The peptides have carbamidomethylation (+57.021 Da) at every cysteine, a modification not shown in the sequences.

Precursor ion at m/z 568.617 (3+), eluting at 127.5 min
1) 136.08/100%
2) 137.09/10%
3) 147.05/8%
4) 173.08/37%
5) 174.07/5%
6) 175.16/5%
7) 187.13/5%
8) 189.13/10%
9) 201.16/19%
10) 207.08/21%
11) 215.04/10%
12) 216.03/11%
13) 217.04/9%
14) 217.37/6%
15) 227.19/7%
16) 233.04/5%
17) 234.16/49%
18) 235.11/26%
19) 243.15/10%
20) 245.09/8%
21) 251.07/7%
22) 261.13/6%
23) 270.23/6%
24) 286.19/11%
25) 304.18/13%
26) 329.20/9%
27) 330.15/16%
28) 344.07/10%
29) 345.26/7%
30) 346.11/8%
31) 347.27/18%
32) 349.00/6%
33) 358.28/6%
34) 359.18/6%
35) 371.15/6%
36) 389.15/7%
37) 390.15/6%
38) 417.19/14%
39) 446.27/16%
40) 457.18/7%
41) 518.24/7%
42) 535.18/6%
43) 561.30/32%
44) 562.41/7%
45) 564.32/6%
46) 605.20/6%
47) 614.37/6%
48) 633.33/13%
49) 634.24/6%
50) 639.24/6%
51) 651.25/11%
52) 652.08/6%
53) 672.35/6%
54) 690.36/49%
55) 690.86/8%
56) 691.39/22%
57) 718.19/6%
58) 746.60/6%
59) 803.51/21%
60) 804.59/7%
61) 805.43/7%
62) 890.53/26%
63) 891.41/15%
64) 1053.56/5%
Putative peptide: FSISTDYSLEDVLSK
Estimated probability: 99%
Modifications: none | Calculated monoisotopic mass: 1702.8301 Da | Bonds covered: 9 of 14 | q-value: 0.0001 | Taxon: Mus musculus | Measured neutral mass: 1702.829 Da | Residues the ladder does not order: F1-D6
What each peak is: Imm-Y (136.08); y1 (147.05); a2 (207.08); y2 (234.16); y3-H2O (329.20); b3-H2O or y3-NH3 (330.15); y3 (347.27); b4-H2O (417.19); y4 (446.27); y5 (561.30); y5 iso1 (562.41); b6-H2O (633.33); b6-H2O iso1 (634.24); b6 (651.25); b6 iso1 (652.08); y6-H2O (672.35); y6 (690.36); y7 (803.51); y7 iso1 (804.59); y8 (890.53); y8 iso1 (891.41); y9 (1053.56)

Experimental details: The sample material stems from Mus musculus. The digestion used trypsin. The fragment scans are low resolution (about ±0.5 m/z).